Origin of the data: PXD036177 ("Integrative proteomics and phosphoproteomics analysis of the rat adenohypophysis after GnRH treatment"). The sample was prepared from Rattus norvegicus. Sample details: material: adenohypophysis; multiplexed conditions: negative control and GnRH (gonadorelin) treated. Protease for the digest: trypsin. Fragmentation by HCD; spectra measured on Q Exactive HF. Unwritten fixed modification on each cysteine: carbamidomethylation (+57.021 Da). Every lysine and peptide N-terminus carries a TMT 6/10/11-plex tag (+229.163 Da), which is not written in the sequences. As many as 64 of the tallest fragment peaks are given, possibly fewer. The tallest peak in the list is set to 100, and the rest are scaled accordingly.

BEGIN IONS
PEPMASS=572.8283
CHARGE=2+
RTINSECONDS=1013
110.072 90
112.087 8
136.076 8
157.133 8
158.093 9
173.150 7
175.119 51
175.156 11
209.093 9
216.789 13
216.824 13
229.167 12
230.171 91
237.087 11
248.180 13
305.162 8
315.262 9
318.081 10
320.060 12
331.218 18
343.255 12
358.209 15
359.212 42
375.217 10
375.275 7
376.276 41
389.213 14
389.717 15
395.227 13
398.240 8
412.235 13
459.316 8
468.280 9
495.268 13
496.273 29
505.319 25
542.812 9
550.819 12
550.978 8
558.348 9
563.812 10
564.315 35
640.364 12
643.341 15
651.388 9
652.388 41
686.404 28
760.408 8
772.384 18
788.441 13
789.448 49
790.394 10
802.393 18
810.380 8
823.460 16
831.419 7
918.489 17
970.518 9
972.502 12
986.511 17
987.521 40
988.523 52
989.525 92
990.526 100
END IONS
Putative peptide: LTNQHFR, probability 99%
Mass error: +6.0 ppm
Share of listed intensity explained: 30%
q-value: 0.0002
Source protein: FRAS1 related extracellular matrix 2 (Frem2, D3ZG74)
Position in protein: 1812-1818
Species: Rattus norvegicus
Residues the ladder does not order: T2-N3
Interpreted peaks:
| m/z | ion |
|---|---|
| 175.12 | y1 |
| 802.39 | y6 |
| 343.26 | b1 |
| 558.35 | b3 |
| 686.40 | b4 |
| 823.46 | b5 |
| 412.24 | b5++ |
| 970.52 | b6 |
| 158.09 | y1-NH3 |
| 305.16 | y2-NH3 |
| 315.26 | a1 |
| 563.81 | prec-H2O++ |
| 564.32 | prec-NH3++ |
| 110.07 | imm. H |
| 112.09 | imm. R-NH3 |
| 230.17 | tag ion |